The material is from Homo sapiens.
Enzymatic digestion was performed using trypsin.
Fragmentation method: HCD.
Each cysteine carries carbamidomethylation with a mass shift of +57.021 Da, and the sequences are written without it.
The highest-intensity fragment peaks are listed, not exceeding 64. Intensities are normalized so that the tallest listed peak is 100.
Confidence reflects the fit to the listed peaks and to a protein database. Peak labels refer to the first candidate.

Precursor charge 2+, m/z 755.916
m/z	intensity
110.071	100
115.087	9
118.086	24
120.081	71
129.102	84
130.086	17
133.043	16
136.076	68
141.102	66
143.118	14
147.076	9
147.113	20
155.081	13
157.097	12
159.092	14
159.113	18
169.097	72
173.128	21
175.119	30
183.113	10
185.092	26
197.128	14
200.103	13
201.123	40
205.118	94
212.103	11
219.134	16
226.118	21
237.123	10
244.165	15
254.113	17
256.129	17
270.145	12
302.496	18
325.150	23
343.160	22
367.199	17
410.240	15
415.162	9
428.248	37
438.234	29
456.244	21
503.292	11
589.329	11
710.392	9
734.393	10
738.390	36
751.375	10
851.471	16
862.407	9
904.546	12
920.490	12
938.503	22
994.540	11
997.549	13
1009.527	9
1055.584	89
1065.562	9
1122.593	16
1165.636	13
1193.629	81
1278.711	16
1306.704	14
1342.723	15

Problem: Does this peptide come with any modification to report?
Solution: Modifications to report: none.

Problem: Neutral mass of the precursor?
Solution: Taking the proton mass 1.00728 off the m/z and then multiplying by 2 gives 1509.817 Da.

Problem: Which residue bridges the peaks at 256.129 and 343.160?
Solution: The residue matching the gap of 87.031 is serine (S), residue mass 87.032.

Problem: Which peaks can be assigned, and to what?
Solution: 118.086 y1 +V | 205.118 y2 +S | 1055.584 y10 | 1342.723 y13 +SSL | 169.097 b2 +AP | 256.129 b3 +S | 343.160 b4 +S | 456.244 b5 +L | 994.540 b10 | 1065.562 b11 +A | 1193.629 b12 +Q | 1306.704 b13 +I | 428.248 y4-H2O | 325.150 b4-H2O | 438.234 b5-H2O | 141.102 a2 | 1165.636 a12 | 1278.711 a13

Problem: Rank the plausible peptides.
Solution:
  APSSLPLRGDAQISV	confident

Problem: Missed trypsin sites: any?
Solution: Yes, 1: after R8.

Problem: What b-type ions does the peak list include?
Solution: b2, b3, b4, b5, b10, b11, b12 and b13.